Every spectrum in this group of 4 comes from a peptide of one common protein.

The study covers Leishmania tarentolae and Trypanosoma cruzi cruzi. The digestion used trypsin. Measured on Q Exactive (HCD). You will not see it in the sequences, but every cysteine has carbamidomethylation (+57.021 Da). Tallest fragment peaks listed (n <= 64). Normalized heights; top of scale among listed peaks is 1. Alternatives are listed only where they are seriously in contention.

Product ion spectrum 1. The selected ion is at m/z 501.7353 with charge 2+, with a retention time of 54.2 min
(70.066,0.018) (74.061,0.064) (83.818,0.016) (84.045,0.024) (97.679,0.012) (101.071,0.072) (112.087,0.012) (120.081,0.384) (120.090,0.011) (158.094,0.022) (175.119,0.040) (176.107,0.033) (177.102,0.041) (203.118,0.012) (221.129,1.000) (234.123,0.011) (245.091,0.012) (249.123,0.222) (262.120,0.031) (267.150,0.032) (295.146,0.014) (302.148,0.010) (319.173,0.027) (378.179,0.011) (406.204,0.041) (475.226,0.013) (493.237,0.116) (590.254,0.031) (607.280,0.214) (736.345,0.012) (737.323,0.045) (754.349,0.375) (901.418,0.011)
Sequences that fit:
- TFFNSSGSR, probability 0.99
Identified fragments:
  74.061 a1+
  112.087 imm R-NH3
  120.081 imm F
  158.094 y1-NH3+
  175.119 y1+
  221.129 a2+
  234.123 int FN-CO
  249.123 b2+
  262.120 int FN
  267.150 int FF-CO
  295.146 int FF
  302.148 y3-NH3+
  319.173 y3+
  378.179 b3-H2O+
  406.204 y4+
  475.226 y5-H2O+
  493.237 y5+
  590.254 y6-NH3+
  607.280 y6+
  736.345 y7-H2O+
  737.323 y7-NH3+
  754.349 y7+
  901.418 y8+

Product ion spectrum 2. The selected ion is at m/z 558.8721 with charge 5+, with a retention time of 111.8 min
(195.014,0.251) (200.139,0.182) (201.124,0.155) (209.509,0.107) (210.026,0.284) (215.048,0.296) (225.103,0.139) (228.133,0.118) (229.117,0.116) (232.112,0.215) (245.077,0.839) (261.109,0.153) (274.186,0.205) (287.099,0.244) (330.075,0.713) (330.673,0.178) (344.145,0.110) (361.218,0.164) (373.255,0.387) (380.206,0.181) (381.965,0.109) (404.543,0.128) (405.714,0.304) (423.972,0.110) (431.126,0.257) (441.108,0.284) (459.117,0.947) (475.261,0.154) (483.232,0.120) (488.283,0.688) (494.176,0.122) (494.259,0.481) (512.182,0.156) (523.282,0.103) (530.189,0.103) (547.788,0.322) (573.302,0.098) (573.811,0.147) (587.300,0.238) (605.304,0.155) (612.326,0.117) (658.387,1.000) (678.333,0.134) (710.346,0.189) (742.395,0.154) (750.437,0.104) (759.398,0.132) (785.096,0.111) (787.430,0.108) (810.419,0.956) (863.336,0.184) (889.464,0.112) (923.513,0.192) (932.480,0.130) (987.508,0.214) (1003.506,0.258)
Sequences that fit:
- HRTQHVLDWMNYDGNLPTHNSVR, probability 0.99
Identified fragments:
  274.186 y2+
  287.099 int DGN
  330.673 b5++
  361.218 y3+
  380.206 b6++
  405.714 y7++
  475.261 y4+
  494.259 b8++
  523.282 b4+
  547.788 y10++
  587.300 b9++
  605.304 y11++
  612.326 y5+
  678.333 y12-NH3++
  759.398 b6+
  810.419 y7+
  923.513 y8+
  987.508 b8+

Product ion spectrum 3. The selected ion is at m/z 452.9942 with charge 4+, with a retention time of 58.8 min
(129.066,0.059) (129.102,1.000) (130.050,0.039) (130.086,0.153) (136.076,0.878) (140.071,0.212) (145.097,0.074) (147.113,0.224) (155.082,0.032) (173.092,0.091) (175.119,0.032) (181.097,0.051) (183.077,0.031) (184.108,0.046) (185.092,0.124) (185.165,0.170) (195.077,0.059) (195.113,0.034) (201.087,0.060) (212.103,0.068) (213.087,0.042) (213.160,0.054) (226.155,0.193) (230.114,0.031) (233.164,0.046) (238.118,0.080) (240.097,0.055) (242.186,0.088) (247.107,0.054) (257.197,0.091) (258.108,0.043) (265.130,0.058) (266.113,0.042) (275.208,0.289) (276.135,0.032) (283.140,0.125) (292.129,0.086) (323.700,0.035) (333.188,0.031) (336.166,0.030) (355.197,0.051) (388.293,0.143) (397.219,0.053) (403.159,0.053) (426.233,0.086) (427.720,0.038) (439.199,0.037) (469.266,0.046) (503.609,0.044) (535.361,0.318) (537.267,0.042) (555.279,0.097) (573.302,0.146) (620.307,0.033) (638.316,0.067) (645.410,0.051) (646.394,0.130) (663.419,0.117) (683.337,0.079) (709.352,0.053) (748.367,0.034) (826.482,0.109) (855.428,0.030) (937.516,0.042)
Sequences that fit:
- QTAPKEAEQYQFIKK, probability 0.99
Identified fragments:
  129.102 y1-H2O+
  130.086 y1-NH3+
  136.076 imm Y
  145.097 int TA-CO
  147.113 y1+
  155.082 int TA-H2O
  173.092 int TA
  183.077 int EA-H2O
  201.087 int EA
  212.103 b2-H2O+
  213.087 b2-NH3+
  226.155 int PK
  230.114 b2+
  240.097 int EQ-H2O
  242.186 int IK
  257.197 y2-H2O+
  258.108 int EQ
  275.208 y2+
  276.135 int QF
  283.140 b3-H2O+
  292.129 int QY
  323.700 y5-NH3++
  355.197 int PKE
  388.293 y3+
  426.233 int APKE
  439.199 int YQF
  469.266 y7-NH3++
  503.609 y12+++
  535.361 y4+
  555.279 int PKEAE
  638.316 b6-NH3+
  646.394 y5-NH3+
  663.419 y5+
  683.337 int PKEAEQ
  709.352 b7-NH3+
  826.482 y6+
  855.428 b8+
  937.516 y7-NH3+

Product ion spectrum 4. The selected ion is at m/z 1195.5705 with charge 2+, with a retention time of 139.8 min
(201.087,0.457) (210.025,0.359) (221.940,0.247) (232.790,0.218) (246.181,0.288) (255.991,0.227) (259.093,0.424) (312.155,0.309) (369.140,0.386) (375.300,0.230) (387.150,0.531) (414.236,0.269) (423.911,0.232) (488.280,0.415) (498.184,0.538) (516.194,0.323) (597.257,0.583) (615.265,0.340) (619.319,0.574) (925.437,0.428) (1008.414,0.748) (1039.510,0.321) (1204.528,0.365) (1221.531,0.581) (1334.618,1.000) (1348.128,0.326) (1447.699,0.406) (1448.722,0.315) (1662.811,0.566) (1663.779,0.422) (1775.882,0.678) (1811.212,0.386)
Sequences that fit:
- EGAEEVLNTILNVCNDMGNAVK, probability 0.99
Identified fragments:
  201.087 int AE
  246.181 y2+
  259.093 int EE
  369.140 b4-H2O+
  387.150 b4+
  414.236 y4-NH3+
  488.280 y5+
  498.184 b5-H2O+
  516.194 b5+
  597.257 b6-H2O+
  615.265 b6+
  619.319 y6+
  925.437 b9-H2O+
  1008.414 y9+
  1039.510 b10-NH3+
  1204.528 y11-NH3+
  1221.531 y11+
  1334.618 y12+
  1447.699 y13+
  1662.811 y15+
  1775.882 y16+

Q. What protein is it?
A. Uncharacterized protein (LtaPh_3629800, A0A640KV11, Leishmania tarentolae).

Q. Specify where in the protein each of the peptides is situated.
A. QTAPKEAEQYQFIKK (60-74), EGAEEVLNTILNVCNDMGNAVK (205-226), HRTQHVLDWMNYDGNLPTHNSVR (279-301), TFFNSSGSR (322-330).

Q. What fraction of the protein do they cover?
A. The protein has 346 residues and they cover 69 of them (20%).